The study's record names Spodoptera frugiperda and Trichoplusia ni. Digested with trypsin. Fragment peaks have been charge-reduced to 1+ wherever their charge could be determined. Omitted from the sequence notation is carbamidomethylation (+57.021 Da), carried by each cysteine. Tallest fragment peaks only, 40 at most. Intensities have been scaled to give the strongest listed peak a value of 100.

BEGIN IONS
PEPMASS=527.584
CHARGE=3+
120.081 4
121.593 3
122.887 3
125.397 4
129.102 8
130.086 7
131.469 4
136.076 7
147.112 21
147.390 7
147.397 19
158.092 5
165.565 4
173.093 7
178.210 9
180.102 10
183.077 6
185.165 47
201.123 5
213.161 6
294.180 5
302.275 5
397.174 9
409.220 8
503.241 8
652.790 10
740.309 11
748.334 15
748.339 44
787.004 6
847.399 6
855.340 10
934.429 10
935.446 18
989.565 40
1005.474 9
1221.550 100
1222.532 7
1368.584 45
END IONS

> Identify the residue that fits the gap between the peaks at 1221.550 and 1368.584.
The spacing of 147.034 matches methionine (M) with oxidation, whose residue mass is 147.035.

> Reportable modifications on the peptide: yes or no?
Yes, it bears oxidation on M3.

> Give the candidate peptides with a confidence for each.
1. VLM(ox)SEASVHSDFSR	0.99

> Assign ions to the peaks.
409.220 y3 | 748.339 y6 | 847.399 y7 | 934.429 y8 | 1005.474 y9 | 503.241 y9²⁺ | 1221.550 y11 | 1368.584 y12 | 213.161 b2 | 158.092 y1-NH3 | 185.165 a2 | 120.081 F immonium

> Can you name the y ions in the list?
y3, y6, y7, y8, y9, y11 and y12.

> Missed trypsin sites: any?
It has none.

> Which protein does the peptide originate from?
Neuropathy target esterase sws (LOC118262272, A0A9R0DV44, Spodoptera frugiperda), residues 868 to 881 (shared; other genes: 2).